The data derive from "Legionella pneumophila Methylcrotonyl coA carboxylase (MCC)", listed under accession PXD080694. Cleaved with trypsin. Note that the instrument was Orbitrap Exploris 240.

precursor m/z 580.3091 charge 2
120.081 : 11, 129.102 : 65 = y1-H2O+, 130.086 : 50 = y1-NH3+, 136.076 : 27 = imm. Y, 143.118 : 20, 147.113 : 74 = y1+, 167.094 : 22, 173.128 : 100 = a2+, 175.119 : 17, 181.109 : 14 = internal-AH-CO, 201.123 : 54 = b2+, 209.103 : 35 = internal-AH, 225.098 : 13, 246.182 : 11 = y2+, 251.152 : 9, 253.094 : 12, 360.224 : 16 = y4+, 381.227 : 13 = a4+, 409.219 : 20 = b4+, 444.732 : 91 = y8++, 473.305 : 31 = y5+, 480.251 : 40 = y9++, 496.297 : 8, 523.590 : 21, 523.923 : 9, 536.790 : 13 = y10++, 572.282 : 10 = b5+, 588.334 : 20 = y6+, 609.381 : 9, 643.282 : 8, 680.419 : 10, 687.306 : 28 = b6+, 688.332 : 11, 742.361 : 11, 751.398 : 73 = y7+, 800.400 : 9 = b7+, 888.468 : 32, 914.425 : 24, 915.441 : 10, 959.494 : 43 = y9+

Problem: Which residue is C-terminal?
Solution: Lysine, K.

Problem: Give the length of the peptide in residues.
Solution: Residue count: 11.

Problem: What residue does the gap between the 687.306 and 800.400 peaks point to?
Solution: Spacing 113.094 -> leucine or isoleucine (L/I), residue mass 113.084.

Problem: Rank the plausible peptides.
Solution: SLAHYDIGGVK
Estimated probability: 0.99

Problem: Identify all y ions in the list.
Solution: y1, y2, y4, y5, y6, y7, y8, y9 and y10.

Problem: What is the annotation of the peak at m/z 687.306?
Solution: m/z 687.306, ion b6+, the first 6 residues (SLAHYD), charge 1+.